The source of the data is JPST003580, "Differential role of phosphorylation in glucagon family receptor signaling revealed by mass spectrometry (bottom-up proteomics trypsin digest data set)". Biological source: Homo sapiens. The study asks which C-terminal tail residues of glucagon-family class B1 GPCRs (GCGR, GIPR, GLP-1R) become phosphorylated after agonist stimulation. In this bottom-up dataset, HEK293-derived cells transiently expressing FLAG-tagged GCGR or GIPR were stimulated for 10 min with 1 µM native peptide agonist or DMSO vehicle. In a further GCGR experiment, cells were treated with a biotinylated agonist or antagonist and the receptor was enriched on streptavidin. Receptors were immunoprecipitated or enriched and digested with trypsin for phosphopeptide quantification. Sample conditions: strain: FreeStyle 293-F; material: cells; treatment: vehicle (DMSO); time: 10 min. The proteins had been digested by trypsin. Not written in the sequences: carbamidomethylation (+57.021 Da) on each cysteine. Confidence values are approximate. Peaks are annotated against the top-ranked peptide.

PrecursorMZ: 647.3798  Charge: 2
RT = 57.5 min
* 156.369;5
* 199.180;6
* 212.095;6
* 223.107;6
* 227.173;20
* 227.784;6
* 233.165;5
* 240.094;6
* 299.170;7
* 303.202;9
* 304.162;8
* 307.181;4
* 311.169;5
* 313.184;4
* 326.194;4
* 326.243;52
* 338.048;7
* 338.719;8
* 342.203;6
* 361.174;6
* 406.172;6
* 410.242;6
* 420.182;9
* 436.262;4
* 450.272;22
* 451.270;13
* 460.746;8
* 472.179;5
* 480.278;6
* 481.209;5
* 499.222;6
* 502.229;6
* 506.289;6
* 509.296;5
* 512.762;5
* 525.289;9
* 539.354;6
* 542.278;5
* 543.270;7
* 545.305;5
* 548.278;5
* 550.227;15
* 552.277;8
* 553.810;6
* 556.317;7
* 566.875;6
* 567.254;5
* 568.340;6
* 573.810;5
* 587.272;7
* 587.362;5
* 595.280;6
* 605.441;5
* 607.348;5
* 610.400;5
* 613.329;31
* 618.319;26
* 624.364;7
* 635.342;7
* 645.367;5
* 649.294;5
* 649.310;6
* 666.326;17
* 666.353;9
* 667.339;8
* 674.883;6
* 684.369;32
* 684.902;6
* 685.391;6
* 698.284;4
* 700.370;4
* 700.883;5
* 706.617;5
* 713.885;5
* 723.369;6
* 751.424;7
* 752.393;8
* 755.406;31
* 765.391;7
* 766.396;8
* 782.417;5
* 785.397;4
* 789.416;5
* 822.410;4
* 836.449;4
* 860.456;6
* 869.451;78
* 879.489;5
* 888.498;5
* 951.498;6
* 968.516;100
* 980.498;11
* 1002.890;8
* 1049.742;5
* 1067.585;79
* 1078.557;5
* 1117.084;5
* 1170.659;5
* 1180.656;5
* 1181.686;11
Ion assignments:
199.180: a2
227.173: b2
303.202: y3
304.162: internal FVG
313.184: internal VVN
326.243: b3
450.272: y4
539.354: b5
610.400: b6
613.329: y5
667.339: y6-NH3
684.369: y6
755.406: y7
869.451: y8
951.498: y9-NH3
968.516: y9
1067.585: y10
1180.656: y11
Ranked matches:
* ILVVNAAYFVGK (0.99)
Modified residues: none
Chemical formula: C63H100N14O15
Error: -3.3 ppm
Cleavages seen: 9 of 11
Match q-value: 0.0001
Protein match: Serpin B5 (SERPINB5, P36952)
Location: 159-170
Observed mass: 1292.745 Da